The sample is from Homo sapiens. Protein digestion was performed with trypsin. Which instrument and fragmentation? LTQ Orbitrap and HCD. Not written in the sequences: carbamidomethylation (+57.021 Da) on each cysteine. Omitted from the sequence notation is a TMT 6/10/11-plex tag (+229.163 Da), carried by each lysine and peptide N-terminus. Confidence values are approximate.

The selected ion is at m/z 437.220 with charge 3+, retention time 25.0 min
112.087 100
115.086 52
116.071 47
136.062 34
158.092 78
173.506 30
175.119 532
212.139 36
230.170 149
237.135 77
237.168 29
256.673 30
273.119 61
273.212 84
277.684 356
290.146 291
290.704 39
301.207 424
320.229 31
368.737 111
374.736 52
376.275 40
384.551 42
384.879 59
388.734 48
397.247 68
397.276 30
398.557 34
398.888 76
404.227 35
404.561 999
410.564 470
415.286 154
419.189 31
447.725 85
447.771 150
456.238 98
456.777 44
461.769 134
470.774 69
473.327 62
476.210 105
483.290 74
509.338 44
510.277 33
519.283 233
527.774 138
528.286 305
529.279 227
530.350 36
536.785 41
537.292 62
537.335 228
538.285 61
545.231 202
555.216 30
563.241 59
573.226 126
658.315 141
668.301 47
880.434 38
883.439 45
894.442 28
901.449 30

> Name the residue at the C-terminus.
Arginine, written R.

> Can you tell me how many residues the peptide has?
It contains 9 residues.

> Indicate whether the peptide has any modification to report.
Yes, record phosphorylation on S5.

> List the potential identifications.
1. APRIS(+79.97)GEDR (99%)

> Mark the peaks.
404.56 = precursor-H3PO4³⁺, 175.12 = y1, 301.21 = b1, 277.68 = b3²⁺, 290.15 = y2, 519.28 = b8-H3PO4²⁺, 537.34 = b3-NH3, 545.23 = y5-H3PO4, 230.17 = intact tag, 658.32 = y6-H3PO4, 461.77 = b7-H3PO4²⁺, 368.74 = b5-H3PO4²⁺, 476.21 = y4, 112.09 = immonium R-NH3, 456.24 = y8-H3PO4²⁺, 273.21 = a1, 158.09 = y1-NH3, 397.25 = b6-H3PO4²⁺, 273.12 = y2-NH3, 419.19 = y3

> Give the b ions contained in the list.
b1 and b3.

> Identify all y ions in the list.
y1, y2, y3 and y4.

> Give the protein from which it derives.
GA-binding protein alpha chain (GABPA, Q06546), residues 299 to 307.

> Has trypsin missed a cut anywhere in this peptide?
1, namely after R3.